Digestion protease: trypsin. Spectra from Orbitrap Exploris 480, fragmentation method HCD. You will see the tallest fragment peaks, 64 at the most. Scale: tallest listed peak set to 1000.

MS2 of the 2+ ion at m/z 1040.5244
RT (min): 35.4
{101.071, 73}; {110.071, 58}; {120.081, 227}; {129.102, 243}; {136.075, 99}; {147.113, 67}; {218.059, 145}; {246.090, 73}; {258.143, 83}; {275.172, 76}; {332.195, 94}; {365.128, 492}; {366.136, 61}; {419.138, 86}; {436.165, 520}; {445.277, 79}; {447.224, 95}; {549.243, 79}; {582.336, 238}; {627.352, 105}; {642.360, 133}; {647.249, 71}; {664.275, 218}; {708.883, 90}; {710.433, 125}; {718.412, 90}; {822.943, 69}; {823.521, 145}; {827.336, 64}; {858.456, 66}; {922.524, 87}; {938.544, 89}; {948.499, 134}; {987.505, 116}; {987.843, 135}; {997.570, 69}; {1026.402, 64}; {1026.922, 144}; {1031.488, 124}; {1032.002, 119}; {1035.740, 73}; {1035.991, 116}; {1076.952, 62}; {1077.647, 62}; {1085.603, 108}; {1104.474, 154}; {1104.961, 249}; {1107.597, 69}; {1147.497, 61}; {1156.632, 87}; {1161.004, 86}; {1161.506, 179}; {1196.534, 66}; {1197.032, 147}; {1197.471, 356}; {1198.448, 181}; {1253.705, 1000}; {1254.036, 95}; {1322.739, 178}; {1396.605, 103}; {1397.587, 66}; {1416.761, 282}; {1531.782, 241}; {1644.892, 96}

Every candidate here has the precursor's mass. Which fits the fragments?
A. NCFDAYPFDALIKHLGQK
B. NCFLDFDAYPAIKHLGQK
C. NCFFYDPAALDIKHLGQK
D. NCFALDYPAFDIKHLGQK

The answer is NCFALDYPAFDIKHLGQK, option D. Looking at matched b and y ions, we get 10 for A, 10 for B, 11 for C and 24 for D.

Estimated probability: 99%
Fragment ions: imm(Q) = 101.071 | imm(H) = 110.071 | imm(F) = 120.081 | y1-H2O = 129.102 | imm(Y) = 136.075 | y1 = 147.113 | b2 = 218.059 | y2-NH3 = 258.143 | y2 = 275.172 | y3 = 332.195 | b3 = 365.128 | b4-NH3 = 419.138 | b4 = 436.165 | y4 = 445.277 | int(FALD) = 447.224 | b5 = 549.243 | y5 = 582.336 | y11++ = 627.352 | b6-NH3 = 647.249 | b6 = 664.275 | y12++ = 708.883 | y6 = 710.433 | y14++ = 822.943 | y7 = 823.521 | b7 = 827.336 | y15++ = 858.456 | y8 = 938.544 | parent-NH3++ = 1032.002 | y9 = 1085.603 | y10 = 1156.632 | y11 = 1253.705 | y12 = 1416.761 | y13 = 1531.782 | y14 = 1644.892